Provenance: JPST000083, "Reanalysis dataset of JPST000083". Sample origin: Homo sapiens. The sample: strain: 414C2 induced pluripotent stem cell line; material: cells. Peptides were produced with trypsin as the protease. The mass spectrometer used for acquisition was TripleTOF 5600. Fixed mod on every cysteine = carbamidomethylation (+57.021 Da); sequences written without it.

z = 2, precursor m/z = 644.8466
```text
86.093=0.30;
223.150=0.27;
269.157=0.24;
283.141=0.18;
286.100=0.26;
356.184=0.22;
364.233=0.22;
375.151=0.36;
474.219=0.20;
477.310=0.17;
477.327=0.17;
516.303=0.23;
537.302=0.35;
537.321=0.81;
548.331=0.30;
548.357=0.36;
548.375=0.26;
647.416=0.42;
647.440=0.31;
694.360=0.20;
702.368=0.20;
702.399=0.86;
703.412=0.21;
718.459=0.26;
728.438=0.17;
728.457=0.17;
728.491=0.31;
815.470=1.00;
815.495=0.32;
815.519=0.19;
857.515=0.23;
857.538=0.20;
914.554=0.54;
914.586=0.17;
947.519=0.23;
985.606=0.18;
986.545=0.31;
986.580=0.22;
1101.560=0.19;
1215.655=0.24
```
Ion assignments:
mz,ion
286.100,b3-H2O
375.151,b4
474.219,b5
702.399,y5
815.470,y6
914.554,y7
Top candidate: SSEAVIWEVLR - 90%
Elemental formula: C58H93N15O18; Calculated mass: 1287.6823 Da; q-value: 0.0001; Protein's organism: Homo sapiens